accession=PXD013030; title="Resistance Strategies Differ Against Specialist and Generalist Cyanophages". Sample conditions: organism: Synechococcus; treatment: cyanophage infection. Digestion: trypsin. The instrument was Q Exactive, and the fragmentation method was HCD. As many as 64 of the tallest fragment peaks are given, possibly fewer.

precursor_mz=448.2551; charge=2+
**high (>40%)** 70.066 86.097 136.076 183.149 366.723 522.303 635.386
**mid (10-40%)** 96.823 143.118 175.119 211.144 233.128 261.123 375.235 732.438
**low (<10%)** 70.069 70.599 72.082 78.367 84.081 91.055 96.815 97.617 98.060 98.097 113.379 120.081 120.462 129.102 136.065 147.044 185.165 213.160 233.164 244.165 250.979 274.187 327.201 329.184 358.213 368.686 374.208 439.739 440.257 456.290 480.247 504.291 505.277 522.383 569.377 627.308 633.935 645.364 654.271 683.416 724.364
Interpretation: YPIFTVR (confidence 0.99)
PTMs: none
Chemical formula: C44H66N10O10
Explained intensity: 83%
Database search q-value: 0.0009
Observed mass: 894.496 Da
Termini: one end was not made by the enzyme
Order taken from the database: none
What each peak is:
175.119,y1+
274.187,y2+
375.235,y3+
522.303,y4+
635.386,y5+
732.438,y6+
366.723,y6++
261.123,b2+
374.208,b3+
504.291,y4-H2O+
505.277,y4-NH3+
233.128,a2+
439.739,precursor-NH3++
183.149,internal PI-CO
211.144,internal PI
358.213,internal PIF
70.066,imm. P
72.082,imm. V
86.097,imm. L/I
120.081,imm. F
136.076,imm. Y